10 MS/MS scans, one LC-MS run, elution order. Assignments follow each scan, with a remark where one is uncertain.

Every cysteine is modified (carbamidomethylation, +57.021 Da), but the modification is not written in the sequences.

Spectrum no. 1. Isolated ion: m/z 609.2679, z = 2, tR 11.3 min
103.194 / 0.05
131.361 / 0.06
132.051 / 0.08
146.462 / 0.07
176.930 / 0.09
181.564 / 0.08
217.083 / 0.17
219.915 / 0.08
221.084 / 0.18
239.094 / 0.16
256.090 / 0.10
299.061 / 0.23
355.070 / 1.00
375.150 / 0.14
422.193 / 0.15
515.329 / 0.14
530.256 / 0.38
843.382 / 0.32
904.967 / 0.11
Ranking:
- GTDTPSEPKDNG	possible, 60%
- none of these	possible, 40%
Peak identities:
256.09 → b3-H2O
375.15 → b4
422.19 → y8++
530.26 → y5
843.38 → y8

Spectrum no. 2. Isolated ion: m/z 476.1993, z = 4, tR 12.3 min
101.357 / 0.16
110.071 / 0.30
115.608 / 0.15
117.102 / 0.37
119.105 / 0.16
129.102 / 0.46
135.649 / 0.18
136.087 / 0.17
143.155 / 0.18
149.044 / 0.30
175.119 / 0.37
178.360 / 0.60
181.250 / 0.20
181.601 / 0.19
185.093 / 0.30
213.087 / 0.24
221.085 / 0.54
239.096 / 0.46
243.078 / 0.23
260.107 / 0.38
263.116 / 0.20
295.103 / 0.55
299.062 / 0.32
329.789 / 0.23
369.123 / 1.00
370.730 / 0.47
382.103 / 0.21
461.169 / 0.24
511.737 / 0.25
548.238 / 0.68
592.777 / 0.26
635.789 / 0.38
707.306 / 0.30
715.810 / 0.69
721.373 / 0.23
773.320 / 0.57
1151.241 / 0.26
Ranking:
- VCPDCSGHDEVDEARR	probable, 90%
Cleavages seen: 5 of 15 | Protein match: MSHA biogenesis protein MshE (VC_0405, Q9KUV7) | Residues: 455-470 | Species: Vibrio cholerae
Peak identities:
110.07 → imm H
175.12 → y1
260.11 → b2
548.24 → y14+++
635.79 → y11++
707.31 → y12-NH3++
715.81 → y12++
773.32 → y13++

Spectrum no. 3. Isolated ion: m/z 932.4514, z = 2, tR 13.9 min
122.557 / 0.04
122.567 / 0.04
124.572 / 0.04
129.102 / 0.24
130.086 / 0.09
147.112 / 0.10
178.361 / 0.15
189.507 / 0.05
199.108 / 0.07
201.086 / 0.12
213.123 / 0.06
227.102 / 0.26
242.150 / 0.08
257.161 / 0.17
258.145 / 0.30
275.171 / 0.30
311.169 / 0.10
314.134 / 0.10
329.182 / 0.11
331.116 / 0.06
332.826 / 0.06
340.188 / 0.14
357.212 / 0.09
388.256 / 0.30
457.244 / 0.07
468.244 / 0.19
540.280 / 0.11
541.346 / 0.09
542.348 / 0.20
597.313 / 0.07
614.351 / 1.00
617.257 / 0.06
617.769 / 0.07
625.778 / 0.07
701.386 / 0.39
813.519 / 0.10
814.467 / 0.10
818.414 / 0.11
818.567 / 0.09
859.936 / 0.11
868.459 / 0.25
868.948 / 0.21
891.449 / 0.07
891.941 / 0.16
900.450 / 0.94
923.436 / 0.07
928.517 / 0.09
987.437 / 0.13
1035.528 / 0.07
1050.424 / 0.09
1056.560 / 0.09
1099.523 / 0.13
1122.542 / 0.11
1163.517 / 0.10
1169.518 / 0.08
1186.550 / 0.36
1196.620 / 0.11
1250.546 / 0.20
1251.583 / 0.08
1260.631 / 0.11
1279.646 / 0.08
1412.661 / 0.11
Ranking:
- KAEQM(+15.99)GM(+15.99)QNLSPELQK	confident, 99%
Cleavages seen: 11 of 15 | Protein match: Sec-independent protein translocase protein TatB (tatB, P57063) | Residues: 65-80 | Species: Vibrio cholerae
Peak identities:
129.10 → y1-H2O
130.09 → y1-NH3
147.11 → y1
199.11 → internal PE-CO
201.09 → internal AE
227.10 → internal PE
242.15 → internal LQ
257.16 → y2-H2O
258.15 → y2-NH3
275.17 → y2
311.17 → b3-H2O
314.13 → internal SPE
329.18 → b3
340.19 → internal PEL
388.26 → y3
457.24 → b4
468.24 → internal PELQ
540.28 → b5-CH4SO
597.31 → y5-NH3
614.35 → y5
617.26 → b11-NH3++
625.78 → b11++
701.39 → y6
814.47 → y7
900.45 → parent-CH4SO++
923.44 → parent-H2O++
928.52 → y8
1050.42 → b9
1056.56 → y9
1099.52 → b10-CH4SO
1163.52 → b10
1186.55 → b11-CH4SO
1196.62 → y11-CH4SO
1250.55 → b11
1260.63 → y11

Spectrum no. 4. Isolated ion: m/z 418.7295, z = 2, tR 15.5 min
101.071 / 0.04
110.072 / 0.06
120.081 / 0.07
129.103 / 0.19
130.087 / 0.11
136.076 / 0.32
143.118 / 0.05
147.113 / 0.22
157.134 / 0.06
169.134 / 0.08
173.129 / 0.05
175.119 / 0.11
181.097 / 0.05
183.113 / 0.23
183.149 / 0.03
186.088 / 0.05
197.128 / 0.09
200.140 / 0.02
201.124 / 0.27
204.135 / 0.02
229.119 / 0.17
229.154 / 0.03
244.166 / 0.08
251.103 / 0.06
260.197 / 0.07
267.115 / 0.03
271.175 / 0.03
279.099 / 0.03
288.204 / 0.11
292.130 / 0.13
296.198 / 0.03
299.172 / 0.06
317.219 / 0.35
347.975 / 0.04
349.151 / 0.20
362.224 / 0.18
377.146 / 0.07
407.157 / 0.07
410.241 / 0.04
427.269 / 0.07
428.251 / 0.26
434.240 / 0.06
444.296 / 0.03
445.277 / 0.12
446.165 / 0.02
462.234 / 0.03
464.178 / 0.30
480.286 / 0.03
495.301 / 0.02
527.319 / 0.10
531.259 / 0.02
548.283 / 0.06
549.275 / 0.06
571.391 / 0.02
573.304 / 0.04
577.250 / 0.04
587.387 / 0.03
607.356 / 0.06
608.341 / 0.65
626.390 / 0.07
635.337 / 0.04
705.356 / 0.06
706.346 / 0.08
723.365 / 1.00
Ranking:
- LDYQGIK	confident, 99%
Cleavages seen: 6 of 6 | Protein match: Chaperone protein ClpB (clpB, Q9KU18) | Residues: 732-738 | Species: Vibrio cholerae
Peak identities:
101.07 → imm Q
129.10 → y1-H2O
130.09 → y1-NH3
136.08 → imm Y
147.11 → y1
186.09 → internal QG
201.12 → a2
229.12 → b2
251.10 → internal DY-CO
260.20 → y2
279.10 → internal DY
292.13 → internal YQ
299.17 → internal QGI
317.22 → y3
349.15 → internal YQG
407.16 → internal DYQ
427.27 → y4-H2O
428.25 → y4-NH3
445.28 → y4
462.23 → internal YQGI
464.18 → internal DYQG
608.34 → y5
705.36 → y6-H2O
706.35 → y6-NH3
723.37 → y6

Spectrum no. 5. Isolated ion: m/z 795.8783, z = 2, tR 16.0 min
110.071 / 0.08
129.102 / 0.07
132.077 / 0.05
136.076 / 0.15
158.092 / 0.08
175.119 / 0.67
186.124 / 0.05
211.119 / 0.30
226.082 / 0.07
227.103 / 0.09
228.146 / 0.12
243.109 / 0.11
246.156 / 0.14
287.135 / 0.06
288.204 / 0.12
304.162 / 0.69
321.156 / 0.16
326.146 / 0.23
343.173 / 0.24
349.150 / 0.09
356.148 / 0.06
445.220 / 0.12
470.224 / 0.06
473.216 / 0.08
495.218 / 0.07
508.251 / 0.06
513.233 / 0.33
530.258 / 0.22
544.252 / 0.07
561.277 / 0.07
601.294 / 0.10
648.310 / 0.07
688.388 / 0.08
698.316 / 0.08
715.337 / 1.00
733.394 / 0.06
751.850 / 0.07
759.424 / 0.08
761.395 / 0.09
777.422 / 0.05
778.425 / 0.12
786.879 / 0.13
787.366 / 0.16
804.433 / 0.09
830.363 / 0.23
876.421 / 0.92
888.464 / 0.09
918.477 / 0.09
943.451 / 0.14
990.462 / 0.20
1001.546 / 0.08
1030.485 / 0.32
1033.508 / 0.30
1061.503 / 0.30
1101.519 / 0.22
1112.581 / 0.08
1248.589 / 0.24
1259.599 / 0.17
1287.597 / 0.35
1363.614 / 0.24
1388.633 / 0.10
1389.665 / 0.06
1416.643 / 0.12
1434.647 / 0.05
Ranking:
- ARDFASIDNAPEER	confident, 99%
Cleavages seen: 11 of 13
Peak identities:
158.09 → y1-NH3
175.12 → y1
211.12 → b2-NH3
227.10 → internal PE
228.15 → b2
287.14 → y2-NH3
304.16 → y2
326.15 → b3-NH3
343.17 → b3
356.15 → internal PEE
473.22 → b4-NH3
513.23 → y4-NH3
530.26 → y4
544.25 → b5-NH3
561.28 → b5
601.29 → y5
648.31 → b6
698.32 → y6-NH3
715.34 → y6
751.85 → y13-NH3++
761.40 → b7
786.88 → parent-H2O++
787.37 → parent-NH3++
830.36 → y7
876.42 → b8
943.45 → y8
990.46 → b9
1030.49 → y9
1033.51 → a10
1061.50 → b10
1101.52 → y10
1248.59 → y11
1259.60 → a12
1287.60 → b12
1363.61 → y12
1416.64 → b13

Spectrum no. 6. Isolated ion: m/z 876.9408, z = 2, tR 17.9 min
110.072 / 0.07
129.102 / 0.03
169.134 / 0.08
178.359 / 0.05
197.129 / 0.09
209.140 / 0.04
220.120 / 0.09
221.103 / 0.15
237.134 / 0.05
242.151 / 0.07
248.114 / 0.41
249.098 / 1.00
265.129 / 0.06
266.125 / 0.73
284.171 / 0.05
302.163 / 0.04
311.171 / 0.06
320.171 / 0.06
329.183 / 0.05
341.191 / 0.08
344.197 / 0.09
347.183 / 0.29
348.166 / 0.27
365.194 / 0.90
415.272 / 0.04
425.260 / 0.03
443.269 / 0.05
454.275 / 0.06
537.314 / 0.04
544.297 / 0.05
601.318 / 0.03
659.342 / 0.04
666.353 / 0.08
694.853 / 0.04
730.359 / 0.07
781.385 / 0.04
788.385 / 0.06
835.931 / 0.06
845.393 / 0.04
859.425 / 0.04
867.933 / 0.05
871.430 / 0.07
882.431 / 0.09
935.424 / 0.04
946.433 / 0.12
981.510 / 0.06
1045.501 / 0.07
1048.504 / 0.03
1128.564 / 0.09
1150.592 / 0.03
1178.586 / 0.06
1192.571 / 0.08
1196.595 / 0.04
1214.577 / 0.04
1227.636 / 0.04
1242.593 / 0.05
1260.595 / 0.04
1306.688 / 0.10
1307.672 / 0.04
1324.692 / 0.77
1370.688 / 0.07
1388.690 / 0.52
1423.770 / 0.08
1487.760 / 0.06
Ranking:
- QHVPVFVTDEM(+15.99)IGHK	confident, 99%
Cleavages seen: 11 of 14 | Protein match: Small ribosomal subunit protein uS19 (rpsS, Q9KNY8) | Residues: 56-70 | Species: Vibrio cholerae
Peak identities:
110.07 → imm H
129.10 → y1-H2O
169.13 → internal VP-CO
197.13 → internal VP
209.14 → internal HV-CO
237.13 → internal HV
248.11 → b2-H2O
249.10 → b2-NH3
266.13 → b2
284.17 → y2
341.19 → y3
344.20 → internal PVF
347.18 → b3-H2O
348.17 → b3-NH3
365.19 → b3
443.27 → internal VPVF
454.28 → y4
537.31 → y5-CH4SO
544.30 → b5-NH3
601.32 → y5
659.34 → internal PVFVTD
694.85 → y12++
730.36 → y6
781.39 → y7-CH4SO
845.39 → y7
867.93 → parent-H2O++
882.43 → y8-CH4SO
946.43 → y8
1045.50 → y9
1128.56 → y10-CH4SO
1192.57 → y10
1227.64 → y11-CH4SO
1324.69 → y12-CH4SO
1370.69 → y12-H2O
1388.69 → y12
1423.77 → y13-CH4SO
1487.76 → y13

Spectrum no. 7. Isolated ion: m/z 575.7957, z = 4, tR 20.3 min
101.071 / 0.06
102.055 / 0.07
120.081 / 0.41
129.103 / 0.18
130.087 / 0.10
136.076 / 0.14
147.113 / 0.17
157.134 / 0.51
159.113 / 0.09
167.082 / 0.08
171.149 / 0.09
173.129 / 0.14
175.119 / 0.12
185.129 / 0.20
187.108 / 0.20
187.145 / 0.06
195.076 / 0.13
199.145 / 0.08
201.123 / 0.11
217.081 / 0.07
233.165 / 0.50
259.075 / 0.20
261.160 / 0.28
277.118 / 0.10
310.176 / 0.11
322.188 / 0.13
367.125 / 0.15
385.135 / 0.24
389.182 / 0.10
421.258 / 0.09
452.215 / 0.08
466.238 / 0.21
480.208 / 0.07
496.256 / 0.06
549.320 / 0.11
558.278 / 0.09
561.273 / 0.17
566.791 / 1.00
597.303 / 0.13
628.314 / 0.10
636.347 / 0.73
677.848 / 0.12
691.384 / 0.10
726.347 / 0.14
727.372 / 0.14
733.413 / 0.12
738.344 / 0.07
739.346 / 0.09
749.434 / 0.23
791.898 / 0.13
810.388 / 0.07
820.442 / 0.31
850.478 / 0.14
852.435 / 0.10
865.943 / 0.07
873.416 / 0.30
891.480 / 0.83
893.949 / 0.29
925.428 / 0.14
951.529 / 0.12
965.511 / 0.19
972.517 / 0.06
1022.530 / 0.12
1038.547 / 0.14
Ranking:
- AIESIGFEVVTTKDGKDAYEK	probable, 90%
Cleavages seen: 7 of 20 | Protein match: Chemotaxis protein CheV (VC_2202, Q9KQ05) | Residues: 200-220 | Species: Vibrio cholerae
Peak identities:
102.06 → imm E
120.08 → imm F
129.10 → y1-H2O
130.09 → y1-NH3
136.08 → imm Y
147.11 → y1
157.13 → a2
185.13 → b2
628.31 → y11++
677.85 → y12++
791.90 → y14++
893.95 → y16++
925.43 → y8

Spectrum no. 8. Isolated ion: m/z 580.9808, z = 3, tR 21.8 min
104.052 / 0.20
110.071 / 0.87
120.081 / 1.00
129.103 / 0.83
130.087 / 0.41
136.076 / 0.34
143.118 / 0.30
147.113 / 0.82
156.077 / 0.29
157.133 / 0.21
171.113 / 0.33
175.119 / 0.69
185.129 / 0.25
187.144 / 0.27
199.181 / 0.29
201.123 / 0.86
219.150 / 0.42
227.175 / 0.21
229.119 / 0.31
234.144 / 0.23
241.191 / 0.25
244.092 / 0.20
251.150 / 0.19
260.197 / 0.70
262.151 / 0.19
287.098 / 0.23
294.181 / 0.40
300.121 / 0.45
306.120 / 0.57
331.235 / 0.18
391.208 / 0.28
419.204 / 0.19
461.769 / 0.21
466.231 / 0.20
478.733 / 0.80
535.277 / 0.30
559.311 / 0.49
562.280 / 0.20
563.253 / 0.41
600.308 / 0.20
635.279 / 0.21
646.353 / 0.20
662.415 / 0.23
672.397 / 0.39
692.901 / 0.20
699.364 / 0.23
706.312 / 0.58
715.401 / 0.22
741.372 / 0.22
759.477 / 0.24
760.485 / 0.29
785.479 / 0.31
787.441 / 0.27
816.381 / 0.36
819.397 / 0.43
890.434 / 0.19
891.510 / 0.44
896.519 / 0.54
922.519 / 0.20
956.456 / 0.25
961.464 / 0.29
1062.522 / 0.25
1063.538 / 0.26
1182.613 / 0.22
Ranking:
- (-17.03)-QGHITDAIHILPSDIK	confident, 99%
Cleavages seen: 10 of 15 | Protein match: Rhodanese domain-containing protein (VC_2654, Q9KNS7) | Residues: 67-82 | Species: Vibrio cholerae
Peak identities:
110.07 → imm H
129.10 → y1-H2O
130.09 → y1-NH3
147.11 → y1
260.20 → y2
300.12 → internal PSD
306.12 → b3
391.21 → a4
419.20 → b4
461.77 → y8++
478.73 → b9++
535.28 → b10++
559.31 → y5
635.28 → b6
672.40 → y6
706.31 → b7
741.37 → b14++
785.48 → y7
819.40 → b8
956.46 → b9
1182.61 → b11

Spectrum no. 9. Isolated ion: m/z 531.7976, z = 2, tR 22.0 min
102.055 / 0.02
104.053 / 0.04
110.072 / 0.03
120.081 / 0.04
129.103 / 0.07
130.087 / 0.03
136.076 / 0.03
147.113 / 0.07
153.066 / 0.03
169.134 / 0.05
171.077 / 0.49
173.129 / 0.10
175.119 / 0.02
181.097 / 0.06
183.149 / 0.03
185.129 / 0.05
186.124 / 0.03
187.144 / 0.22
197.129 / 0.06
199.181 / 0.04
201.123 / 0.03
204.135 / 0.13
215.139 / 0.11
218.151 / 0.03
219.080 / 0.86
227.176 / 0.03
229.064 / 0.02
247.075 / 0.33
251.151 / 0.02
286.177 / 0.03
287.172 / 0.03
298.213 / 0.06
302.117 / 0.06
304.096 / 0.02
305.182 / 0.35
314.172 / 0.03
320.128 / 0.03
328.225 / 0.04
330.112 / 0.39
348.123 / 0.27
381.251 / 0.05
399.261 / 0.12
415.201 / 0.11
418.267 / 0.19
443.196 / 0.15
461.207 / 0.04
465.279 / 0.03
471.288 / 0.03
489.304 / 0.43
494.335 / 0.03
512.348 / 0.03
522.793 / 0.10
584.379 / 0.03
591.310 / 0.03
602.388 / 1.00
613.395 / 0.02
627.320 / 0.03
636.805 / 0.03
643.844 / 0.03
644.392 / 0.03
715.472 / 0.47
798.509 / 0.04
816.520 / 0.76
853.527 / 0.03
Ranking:
- DMTIIALTGK	confident, 99%
Cleavages seen: 8 of 9 | Protein match: Phosphoheptose isomerase (diaA, A0A085Q5A7) | Residues: 136-145 | Species: Vibrio cholerae
Peak identities:
104.05 → imm M
129.10 → y1-H2O
130.09 → y1-NH3
147.11 → y1
185.13 → internal IA
186.12 → y2-H2O
187.14 → internal TI-CO
197.13 → internal TI-H2O
199.18 → internal II-CO
204.14 → y2
215.14 → internal TI
219.08 → a2
227.18 → internal II
229.06 → b2-H2O
247.08 → b2
286.18 → internal ALT
287.17 → y3-H2O
298.21 → internal IIA
305.18 → y3
320.13 → a3
328.23 → internal TII
330.11 → b3-H2O
348.12 → b3
399.26 → internal TIIA
418.27 → y4
443.20 → b4-H2O
461.21 → b4
465.28 → y9-H2O++
489.30 → y5
522.79 → parent-H2O++
584.38 → y6-H2O
602.39 → y6
627.32 → b6-H2O
715.47 → y7
798.51 → y8-H2O
816.52 → y8

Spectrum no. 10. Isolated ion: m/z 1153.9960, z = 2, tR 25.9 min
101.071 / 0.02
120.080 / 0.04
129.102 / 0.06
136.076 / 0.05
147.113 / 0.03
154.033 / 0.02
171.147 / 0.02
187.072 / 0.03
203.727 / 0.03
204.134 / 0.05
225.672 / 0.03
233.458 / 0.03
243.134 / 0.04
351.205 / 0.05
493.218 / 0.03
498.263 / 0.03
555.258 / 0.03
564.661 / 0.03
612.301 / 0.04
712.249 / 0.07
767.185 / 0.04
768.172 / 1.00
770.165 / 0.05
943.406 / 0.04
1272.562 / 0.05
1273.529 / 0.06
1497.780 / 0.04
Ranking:
- LEIGEQM(+15.99)M(+15.99)ASGNAGCNNFFGK	probable, 90%
Cleavages seen: 7 of 20 | Protein match: Heat shock protein HslJ (VC_1663, Q9KRH9) | Residues: 61-81 | Species: Vibrio cholerae
Peak identities:
101.07 → imm Q
120.08 → imm F
129.10 → y1-H2O
147.11 → y1
204.13 → y2
243.13 → b2
351.21 → y3
498.26 → y4
943.41 → y8
1272.56 → y12

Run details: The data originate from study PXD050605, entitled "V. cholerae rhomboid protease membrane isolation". Material from Vibrio cholerae O1 biovar El Tor str. N16961 was analysed. Membrane fractions of Vibrio cholerae wild type, a glpG deletion mutant and an rssP insertion mutant were compared by label-free proteomics. The aim was to find proteins that need the rhomboid proteases GlpG or RssP for membrane localization. Sample details: strain: N16961; material: membrane fraction; fraction: gel band 10. Digested with trypsin. Instrument: Orbitrap Fusion Lumos.